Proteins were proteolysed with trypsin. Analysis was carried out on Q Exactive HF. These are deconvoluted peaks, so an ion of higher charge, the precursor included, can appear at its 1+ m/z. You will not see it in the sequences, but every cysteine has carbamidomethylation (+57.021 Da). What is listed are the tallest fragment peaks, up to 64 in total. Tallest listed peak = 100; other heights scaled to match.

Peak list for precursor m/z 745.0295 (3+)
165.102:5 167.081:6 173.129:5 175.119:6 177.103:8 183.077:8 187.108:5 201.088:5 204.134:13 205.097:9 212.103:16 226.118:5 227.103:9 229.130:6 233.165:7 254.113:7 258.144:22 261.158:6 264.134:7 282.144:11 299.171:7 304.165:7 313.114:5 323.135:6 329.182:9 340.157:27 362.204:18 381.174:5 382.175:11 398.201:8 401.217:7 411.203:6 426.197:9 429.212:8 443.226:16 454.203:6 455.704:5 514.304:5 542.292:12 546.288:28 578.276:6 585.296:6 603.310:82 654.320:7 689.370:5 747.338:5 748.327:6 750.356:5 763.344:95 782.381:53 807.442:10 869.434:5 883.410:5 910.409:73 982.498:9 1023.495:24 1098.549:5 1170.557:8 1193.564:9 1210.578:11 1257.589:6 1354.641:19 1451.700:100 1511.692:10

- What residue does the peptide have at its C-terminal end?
  That is lysine (K).

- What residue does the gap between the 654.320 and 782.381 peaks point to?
  The difference is 128.061, which corresponds to glutamine (Q), residue mass 128.059.

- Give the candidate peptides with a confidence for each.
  {"SGLANPNQPPSFLFCGPSGTGK": 0.99}

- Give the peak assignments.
  1451.700 [y14] | 763.344 [y8] | 603.310 [y7] | 910.409 [y9] | 782.381 [b8] | 546.288 [y6] | 1023.495 [y10] | 258.144 [b3] | 1354.641 [y13] | 362.204 [y4] | 212.103 [int(NP)] | 443.226 [b5] | 204.134 [y2] | 1210.578 [b12] | 282.144 [int(PPS)] | 382.175 [y8++] | 426.197 [b5-NH3] | 1193.564 [b12-NH3] | 329.182 [b4] | 429.212 [int(PPSF)] | 1170.557 [y11] | 264.134 [int(PPS-H2O)] | 233.165 [int(FL-CO)] | 299.171 [int(LAN)] | 654.320 [b7] | 261.158 [int(FL)] | 585.296 [y7-H2O] | 454.203 [int(NPNQ)] | 1257.589 [y12] | 226.118 [int(QP)] | 187.108 [y2-NH3] | 689.370 [int(PPSFLF)] | 455.704 [y9++]

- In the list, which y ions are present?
  y2, y4, y6, y7, y8, y9, y10, y11, y12, y13 and y14.

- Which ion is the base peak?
  Peak at m/z 1451.700, assigned y14: the last 14 residues (PPSFLFCGPSGTGK), charge 1+.

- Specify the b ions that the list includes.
  b3, b4, b5, b7, b8 and b12.